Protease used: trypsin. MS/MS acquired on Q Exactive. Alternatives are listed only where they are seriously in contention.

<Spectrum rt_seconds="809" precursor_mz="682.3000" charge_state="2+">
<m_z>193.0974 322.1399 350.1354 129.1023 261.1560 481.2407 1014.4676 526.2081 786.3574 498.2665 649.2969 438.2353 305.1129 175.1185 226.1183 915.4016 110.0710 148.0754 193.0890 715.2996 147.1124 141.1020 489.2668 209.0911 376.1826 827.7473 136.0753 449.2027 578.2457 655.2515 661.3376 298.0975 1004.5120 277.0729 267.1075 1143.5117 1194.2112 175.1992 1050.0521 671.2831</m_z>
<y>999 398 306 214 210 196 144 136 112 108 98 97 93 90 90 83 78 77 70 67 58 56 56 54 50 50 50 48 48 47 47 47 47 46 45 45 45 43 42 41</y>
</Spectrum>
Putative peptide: (cam)-YEVEHC(cam)LDNK
Match confidence: probable, 85%
Runners-up: something else [outside chance, 15%]
PTMs: carbamidomethylation on the N-terminus and carbamidomethylation on C6
Theoretical neutral mass: 1362.5874 Da
Explained intensity: 71%
Bonds covered: 9 of 9
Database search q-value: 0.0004
Matched peaks: 147.1124 y1 | 261.1560 y2 | 376.1826 y3 | 489.2668 y4 | 649.2969 y5 | 786.3574 y6 | 915.4016 y7 | 1014.4676 y8 | 1143.5117 y9 | 350.1354 b2 | 449.2027 b3 | 578.2457 b4 | 715.2996 b5 | 129.1023 y1-H2O | 193.0974 a1 | 322.1399 a2 | 267.1075 int. EH | 298.0975 int. HC(cam) | 526.2081 int. VEHC(cam) | 110.0710 imm(H) | 136.0753 imm(Y)